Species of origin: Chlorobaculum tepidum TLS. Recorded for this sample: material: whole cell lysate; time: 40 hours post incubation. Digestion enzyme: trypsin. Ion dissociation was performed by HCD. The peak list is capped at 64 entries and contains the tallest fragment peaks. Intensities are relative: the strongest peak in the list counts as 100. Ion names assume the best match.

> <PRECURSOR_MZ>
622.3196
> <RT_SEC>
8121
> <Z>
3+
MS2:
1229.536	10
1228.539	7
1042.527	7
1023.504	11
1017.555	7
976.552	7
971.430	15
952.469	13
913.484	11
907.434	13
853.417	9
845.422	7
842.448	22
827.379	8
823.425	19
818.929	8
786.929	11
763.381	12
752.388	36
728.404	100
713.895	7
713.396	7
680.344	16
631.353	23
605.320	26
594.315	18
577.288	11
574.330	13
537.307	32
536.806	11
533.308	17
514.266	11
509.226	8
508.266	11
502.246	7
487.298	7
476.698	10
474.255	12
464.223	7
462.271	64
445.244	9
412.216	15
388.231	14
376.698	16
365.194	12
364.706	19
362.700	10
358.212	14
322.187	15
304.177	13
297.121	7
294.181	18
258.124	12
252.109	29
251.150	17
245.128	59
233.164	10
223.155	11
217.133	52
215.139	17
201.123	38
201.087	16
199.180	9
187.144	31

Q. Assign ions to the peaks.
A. 388.231: y3; 487.298: y4; 574.330: y5; 631.353: y6; 728.404: y7; 364.706: y7++; 842.448: y8; 913.484: y9; 1042.527: y10; 251.150: b2; 322.187: b3; 605.320: b5; 752.388: b6; 376.698: b6++; 823.425: b7; 412.216: b7++; 952.469: b8; 1023.504: b9; 763.381: y14-H2O++; 304.177: b3-H2O; 223.155: a2; 502.246: int APWF

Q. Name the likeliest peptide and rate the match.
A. HIAPWFAEANPGSVVNR
Estimated probability: 99%

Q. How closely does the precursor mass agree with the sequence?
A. Computed m/z 622.3199, giving -0.6 ppm error.